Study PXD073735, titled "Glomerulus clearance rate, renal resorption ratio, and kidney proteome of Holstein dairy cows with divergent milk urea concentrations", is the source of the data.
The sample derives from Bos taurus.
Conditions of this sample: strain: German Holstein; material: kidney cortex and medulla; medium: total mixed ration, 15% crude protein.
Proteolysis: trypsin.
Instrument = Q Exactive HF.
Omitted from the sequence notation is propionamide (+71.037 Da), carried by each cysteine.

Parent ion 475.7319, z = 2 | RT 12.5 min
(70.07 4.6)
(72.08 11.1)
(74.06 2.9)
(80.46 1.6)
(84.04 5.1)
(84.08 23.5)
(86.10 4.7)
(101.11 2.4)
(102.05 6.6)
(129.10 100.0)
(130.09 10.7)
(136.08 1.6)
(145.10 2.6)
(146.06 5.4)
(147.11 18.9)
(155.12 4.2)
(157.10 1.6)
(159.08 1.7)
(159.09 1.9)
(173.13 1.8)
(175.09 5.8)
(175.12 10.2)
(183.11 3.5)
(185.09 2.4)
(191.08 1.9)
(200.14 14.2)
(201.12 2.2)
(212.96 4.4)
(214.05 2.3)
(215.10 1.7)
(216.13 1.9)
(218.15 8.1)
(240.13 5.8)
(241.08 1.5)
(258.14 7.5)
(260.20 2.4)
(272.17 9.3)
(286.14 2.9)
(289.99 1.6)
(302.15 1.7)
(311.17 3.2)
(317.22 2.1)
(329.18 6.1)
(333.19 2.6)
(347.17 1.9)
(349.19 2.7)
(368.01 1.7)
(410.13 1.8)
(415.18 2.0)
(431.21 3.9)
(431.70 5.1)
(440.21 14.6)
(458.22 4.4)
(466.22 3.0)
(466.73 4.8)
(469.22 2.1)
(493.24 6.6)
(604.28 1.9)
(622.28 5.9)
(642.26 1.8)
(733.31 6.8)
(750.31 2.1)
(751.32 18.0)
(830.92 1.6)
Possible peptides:
- AKEEGSW(ox)K, probability 70%
What each peak is: 84.04 E-H2O immonium | 84.08 K-NH3 immonium | 101.11 K immonium | 102.05 E immonium | 129.10 y1-H2O | 130.09 y1-NH3 | 147.11 y1 | 159.09 W immonium | 183.11 b2-NH3 | 200.14 b2 | 311.17 b3-H2O | 329.18 b3 | 349.19 y2 | 431.21 y7-H2O^2 | 431.70 y7-NH3^2 | 440.21 y7^2 | 458.22 b4 | 466.73 parent-H2O^2 | 493.24 y4 | 604.28 y5-H2O | 622.28 y5 | 733.31 y6-H2O | 751.32 y6